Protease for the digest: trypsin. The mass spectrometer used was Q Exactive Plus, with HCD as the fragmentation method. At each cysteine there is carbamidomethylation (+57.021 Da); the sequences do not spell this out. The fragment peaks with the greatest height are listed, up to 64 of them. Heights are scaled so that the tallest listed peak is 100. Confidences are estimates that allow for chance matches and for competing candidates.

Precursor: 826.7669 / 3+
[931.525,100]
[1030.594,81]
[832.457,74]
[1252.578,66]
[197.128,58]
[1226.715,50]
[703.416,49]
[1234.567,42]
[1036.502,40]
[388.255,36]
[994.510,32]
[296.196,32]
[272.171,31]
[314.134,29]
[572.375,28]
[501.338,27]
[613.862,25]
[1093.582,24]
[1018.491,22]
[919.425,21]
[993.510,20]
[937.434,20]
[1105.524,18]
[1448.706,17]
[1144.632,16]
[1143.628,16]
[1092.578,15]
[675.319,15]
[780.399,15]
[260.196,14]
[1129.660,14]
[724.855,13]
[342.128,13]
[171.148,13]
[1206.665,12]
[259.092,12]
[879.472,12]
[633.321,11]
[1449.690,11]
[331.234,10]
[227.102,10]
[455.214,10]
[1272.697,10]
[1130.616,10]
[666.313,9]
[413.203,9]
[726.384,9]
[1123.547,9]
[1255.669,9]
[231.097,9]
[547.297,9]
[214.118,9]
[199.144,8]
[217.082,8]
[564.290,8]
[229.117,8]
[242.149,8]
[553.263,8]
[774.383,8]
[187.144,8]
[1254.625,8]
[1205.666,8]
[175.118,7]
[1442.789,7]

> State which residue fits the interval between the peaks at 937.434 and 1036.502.
Peak-to-peak difference 99.068; matches valine (V), residue mass 99.068.

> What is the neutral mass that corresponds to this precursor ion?
A neutral mass of 2477.279 Da follows from (m/z − 1.00728) × 3.

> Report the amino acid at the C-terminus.
That is lysine (K).

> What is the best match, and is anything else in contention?
EETLAQHGAVSEPVVVEMAIGALK (99%)

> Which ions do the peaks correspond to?
260.196 = y2, 331.234 = y3, 388.255 = y4, 501.338 = y5, 572.375 = y6, 703.416 = y7, 832.457 = y8, 931.525 = y9, 1030.594 = y10, 1129.660 = y11, 1226.715 = y12, 613.862 = y12²⁺, 1442.789 = y14, 259.092 = b2, 937.434 = b9, 1036.502 = b10, 1252.578 = b12, 675.319 = b13²⁺, 1448.706 = b14, 724.855 = b14²⁺, 774.383 = b15²⁺, 342.128 = b3-H2O, 455.214 = b4-H2O, 919.425 = b9-H2O, 1018.491 = b10-H2O, 1105.524 = b11-H2O, 553.263 = b11-H2O²⁺, 1234.567 = b12-H2O, 666.313 = b13-H2O²⁺, 231.097 = a2, 171.148 = int. VV-CO, 197.128 = int. PV, 199.144 = int. VV, 217.082 = int. SE, 227.102 = int. EP, 229.117 = int. VE, 242.149 = int. AIG, 296.196 = int. PVV, 314.134 = int. SEP, 413.203 = int. VSEP

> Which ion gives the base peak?
Peak at m/z 931.525, assigned y9: the last 9 residues (VEMAIGALK), charge 1+.

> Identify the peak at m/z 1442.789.
The peak at m/z 1442.789 is assigned to y14, which represents the last 14 residues (SEPVVVEMAIGALK), charge 1+.

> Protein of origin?
Nicotinamide-nucleotide amidohydrolase PncC (pncC, P0A6G3, Escherichia coli), residues 69 to 92.

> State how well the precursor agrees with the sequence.
Calc. m/z 826.7685, error -1.9 ppm.